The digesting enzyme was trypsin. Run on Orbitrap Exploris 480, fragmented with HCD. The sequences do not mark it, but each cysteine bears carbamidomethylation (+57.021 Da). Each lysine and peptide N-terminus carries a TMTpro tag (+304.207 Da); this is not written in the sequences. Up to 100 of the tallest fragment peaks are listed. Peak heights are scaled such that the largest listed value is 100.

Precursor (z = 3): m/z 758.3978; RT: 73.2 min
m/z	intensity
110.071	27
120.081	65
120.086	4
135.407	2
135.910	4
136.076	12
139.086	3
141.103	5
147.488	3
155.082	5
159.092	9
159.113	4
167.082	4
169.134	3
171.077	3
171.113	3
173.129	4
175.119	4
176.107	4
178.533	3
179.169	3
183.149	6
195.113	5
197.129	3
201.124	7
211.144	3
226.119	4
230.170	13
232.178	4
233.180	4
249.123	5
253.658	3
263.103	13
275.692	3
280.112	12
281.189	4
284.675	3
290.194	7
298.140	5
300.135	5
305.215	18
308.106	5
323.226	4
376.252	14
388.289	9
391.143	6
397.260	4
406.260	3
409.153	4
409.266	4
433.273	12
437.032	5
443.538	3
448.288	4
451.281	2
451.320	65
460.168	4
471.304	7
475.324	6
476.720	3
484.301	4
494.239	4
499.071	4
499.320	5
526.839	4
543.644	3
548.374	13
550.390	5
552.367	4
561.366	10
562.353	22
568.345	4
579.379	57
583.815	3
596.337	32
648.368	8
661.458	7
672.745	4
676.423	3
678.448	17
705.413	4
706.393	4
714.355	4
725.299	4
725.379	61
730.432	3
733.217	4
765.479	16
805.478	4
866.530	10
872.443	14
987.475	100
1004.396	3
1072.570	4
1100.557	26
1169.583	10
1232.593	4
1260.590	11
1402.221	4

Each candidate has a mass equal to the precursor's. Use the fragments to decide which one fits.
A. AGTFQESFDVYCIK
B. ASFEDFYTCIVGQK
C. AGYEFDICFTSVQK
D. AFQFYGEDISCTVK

C (AGYEFDICFTSVQK). Compare the matched b and y ions: 3 for A, 4 for B, 14 for C and 3 for D.

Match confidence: high, 99%
Matched peaks:
- 120.081: immonium F
- 136.076: immonium Y
- 249.123: int. FT
- 263.103: int. FD
- 280.112: int. CF-CO
- 290.194: y2^2+
- 305.215: whole tag
- 308.106: int. CF
- 376.252: b1
- 391.143: int. CFT-H2O
- 409.153: int. CFT
- 433.273: b2
- 451.320: y1
- 561.366: y2-H2O
- 562.353: y2-NH3
- 568.345: a3
- 579.379: y2
- 596.337: b3
- 678.448: y3
- 725.379: b4
- 765.479: y4
- 866.530: y5
- 872.443: b5
- 987.475: b6
- 1072.570: a7
- 1100.557: b7
- 1232.593: a8
- 1260.590: b8